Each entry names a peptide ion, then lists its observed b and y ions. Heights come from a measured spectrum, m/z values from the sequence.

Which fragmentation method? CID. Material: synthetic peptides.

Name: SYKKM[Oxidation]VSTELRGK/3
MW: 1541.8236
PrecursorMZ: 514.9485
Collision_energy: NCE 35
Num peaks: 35
147.113 5 y1
204.134 31 y2
237.163 49 y4^2
251.103 178 b2
254.150 15 b4^2
327.668 26 b5^2
352.208 137 y6^2
360.235 118 y3
377.202 147 b6^2
379.198 57 b3
395.725 105 y7^2
420.718 176 b7^2
445.259 142 y8^2
471.242 77 b8^2
473.319 545 y4
507.293 149 b4
518.776 67 y9^2
535.763 105 b9^2
582.824 503 y10^2
592.305 70 b10^2
602.362 428 y5
646.871 999 y11^2
654.328 72 b5
670.356 387 b11^2
698.866 108 b12^2
703.410 637 y6
728.403 82 y12^2
753.396 98 b6
790.442 354 y7
840.428 31 b7
889.510 73 y8
941.476 7 b8
1036.546 31 y9
1070.519 10 b9
1164.641 1 y10

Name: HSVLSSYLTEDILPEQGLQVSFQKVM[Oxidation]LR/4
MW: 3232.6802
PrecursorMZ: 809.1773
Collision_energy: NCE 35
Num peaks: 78
262.645 1 b5^2
288.203 1 y2
306.161 1 b6^2
313.181 1 y7^3
324.167 4 b3
331.705 1 y5^2
342.192 1 y8^3
375.215 1 y9^3
387.693 1 b7^2
435.238 2 y3
437.251 13 b4
444.235 12 b8^2
455.595 1 y11^3
469.268 7 y7^2
474.603 1 y12^3
494.759 21 b9^2
512.784 1 y8^2
517.289 1 y13^3
524.283 7 b5
534.307 3 y4
559.280 6 b10^2
560.303 3 y14^3
562.318 6 y9^2
592.654 139 y15^3
611.315 7 b6
616.793 64 b11^2
626.348 2 y10^2
630.349 49 y16^3
662.402 4 y5
668.043 7 y17^3
673.335 205 b12^2
682.890 4 y11^2
706.386 8 y18^3
711.400 23 y12^2
729.877 193 b13^2
749.400 20 y19^3
774.378 27 b7
775.430 20 y13^2
778.404 7 b14^2
783.082 10 y20^3
820.777 2 y21^3
839.951 12 y14^2
842.925 2 b15^2
875.132 3 y22^3
887.462 47 b8
888.477 999 y15^2
900.801 1 b24^3
906.954 2 b16^2
933.824 3 b25^3
935.465 5 b17^2
937.529 1 y7
945.019 344 y16^2
982.835 7 b26^3
988.510 20 b9
992.007 6 b18^2
1001.561 67 y17^2
1003.870 4 y26^3
1020.530 3 b27^3
1024.561 3 y8
1032.881 2 y27^3
1059.075 115 y18^2
1105.571 2 b20^2
1117.552 8 b10
1123.596 33 y19^2
1123.629 33 y9
1149.087 12 b21^2
1174.120 34 y20^2
1222.621 1 b22^2
1230.662 1 y21^2
1232.579 90 b11
1251.688 1 y10
1286.650 1 b23^2
1345.663 32 b12
1350.698 1 b24^2
1355.710 1 y23^2
1455.768 1 y25^2
1458.747 19 b13
1684.843 1 b15

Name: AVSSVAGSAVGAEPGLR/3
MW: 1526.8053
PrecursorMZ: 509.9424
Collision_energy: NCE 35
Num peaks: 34
171.113 29 b2
173.116 20 y3^2
175.119 70 y1
221.642 129 y4^2
258.145 41 b3
286.164 30 y5^2
288.203 58 y2
321.682 58 y6^2
345.177 44 b4
345.224 44 y3
350.193 327 y7^2
399.727 141 y8^2
435.246 95 y9^2
442.277 999 y4
444.245 135 b5
515.282 27 b6
542.791 85 y12^2
571.320 333 y5
572.304 104 b7
592.325 68 y13^2
642.357 194 y6
659.336 53 b8
679.357 210 y15^2
699.378 599 y7
728.891 13 y16^2
730.373 205 b9
798.447 18 y8
829.441 170 b10
869.484 6 y9
886.463 43 b11
957.500 17 b12
1013.537 1 y11
1086.543 49 b13
1240.617 1 b15

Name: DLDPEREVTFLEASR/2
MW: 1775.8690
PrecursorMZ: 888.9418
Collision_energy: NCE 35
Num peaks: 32
262.151 1 y2
333.188 18 y3
344.145 2 b3
441.198 1 b4
462.231 4 y4
477.730 2 b8^2
526.275 3 y9^2
528.254 2 b9^2
570.241 3 b5
575.315 5 y5
604.325 56 y10^2
658.330 2 b11^2
717.373 999 y12^2
722.383 11 y6
726.342 12 b6
758.370 10 b13^2
774.886 10 y13^2
823.431 20 y7
831.428 180 y14^2
855.384 9 b7
922.499 15 y8
954.453 8 b8
1051.542 20 y9
1055.500 6 b9
1202.569 8 b10
1207.643 2 y10
1315.653 8 b11
1336.686 1 y11
1433.738 2 y12
1444.695 17 b12
1515.733 5 b13
1602.765 5 b14

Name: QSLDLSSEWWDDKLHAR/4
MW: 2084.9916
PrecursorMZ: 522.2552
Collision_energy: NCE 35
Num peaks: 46
166.105 1 y4^3
175.119 14 y1
192.111 6 y3^2
216.098 8 b2
246.156 31 y2
247.145 7 y6^3
248.653 11 y4^2
285.487 20 y7^3
312.701 142 y5^2
329.182 7 b3
347.514 53 y8^3
370.214 138 y6^2
383.215 80 y3
409.540 342 y9^3
444.209 29 b4
452.555 87 y10^3
481.565 456 y11^3
496.299 68 y4
510.576 999 y12^3
520.767 2 y8^2
548.271 534 y13^3
557.293 14 b5
586.613 695 y14^3
613.807 473 y9^2
614.288 486 b15^3
624.394 302 y5
644.325 94 b6
653.318 46 y16^3
678.328 172 y10^2
721.844 543 y11^2
731.357 12 b7
739.421 44 y6
765.360 335 y12^2
821.902 47 y13^2
852.399 1 b14^2
854.448 16 y7
860.400 25 b8
879.416 33 y14^2
935.958 1 y15^2
956.447 1 b16^2
1040.527 1 y8
1046.479 5 b9
1232.558 1 b10
1347.585 1 b11
1355.649 1 y10
1462.612 1 b12

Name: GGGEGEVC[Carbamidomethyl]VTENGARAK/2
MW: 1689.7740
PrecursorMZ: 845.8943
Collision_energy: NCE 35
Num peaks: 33
301.114 118 b4
358.136 15 b5
374.251 161 y3
445.288 112 y4
473.259 30 y9^2
487.178 124 b6
502.310 372 y5
553.275 112 y10^2
586.247 172 b7
602.809 173 y11^2
616.353 640 y6
667.330 126 y12^2
695.841 904 y13^2
737.323 95 b15^2
745.395 331 y7
746.277 404 b8
760.362 289 y14^2
772.842 323 b16^2
788.873 521 y15^2
817.384 255 y16^2
845.346 12 b9
945.511 406 y9
946.393 102 b10
1075.436 247 b11
1105.542 999 y10
1189.479 144 b12
1204.610 441 y11
1317.538 75 b14
1333.653 32 y12
1390.674 112 y13
1473.639 82 b15
1519.717 5 y14
1544.676 86 b16

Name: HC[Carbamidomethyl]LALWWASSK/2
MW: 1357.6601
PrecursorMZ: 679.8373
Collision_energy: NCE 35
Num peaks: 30
234.145 32 y2
289.650 1 y5^2
298.097 398 b2
298.155 398 b5^2
321.177 113 y3
382.690 7 y6^2
391.194 5 b6^2
392.214 160 y4
411.181 95 b3
439.232 8 y7^2
474.751 6 y8^2
482.218 159 b4
484.234 27 b7^2
519.753 14 b8^2
531.293 14 y9^2
563.269 5 b9^2
578.293 301 y5
595.302 247 b5
606.785 9 b10^2
611.308 130 y10^2
764.373 386 y6
781.381 262 b6
877.457 301 y7
948.494 604 y8
967.461 163 b7
1038.498 172 b8
1061.578 999 y9
1125.530 86 b9
1212.562 40 b10
1221.609 617 y10

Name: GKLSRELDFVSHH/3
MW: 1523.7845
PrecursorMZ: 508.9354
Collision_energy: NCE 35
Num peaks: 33
147.071 2 y2^2
156.077 59 y1
186.124 92 b2
240.122 5 y4^2
271.674 3 b5^2
293.136 10 y2
299.208 25 b3
313.656 24 y5^2
336.195 4 b6^2
371.169 11 y6^2
380.168 68 y3
392.737 40 b7^2
427.711 9 y7^2
450.251 226 b8^2
479.236 76 y4
492.233 19 y8^2
523.785 60 b9^2
542.341 6 b5
570.283 40 y9^2
573.319 97 b10^2
613.799 310 y10^2
626.305 155 y5
670.341 999 y11^2
671.383 275 b6
685.365 253 b12^2
734.389 1 y12^2
741.331 59 y6
784.468 20 b7
899.495 46 b8
983.458 3 y8
1046.563 6 b9
1145.631 8 b10
1232.663 13 b11

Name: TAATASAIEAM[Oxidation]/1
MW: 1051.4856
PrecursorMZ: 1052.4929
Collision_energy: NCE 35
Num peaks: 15
345.177 8 b4
366.133 86 y3
416.214 41 b5
479.217 267 y4
503.246 47 b6
550.254 146 y5
574.283 300 b7
637.286 297 y6
687.367 626 b8
708.323 137 y7
809.371 187 y8
816.410 721 b9
880.408 198 y9
887.447 999 b10
951.445 6 y10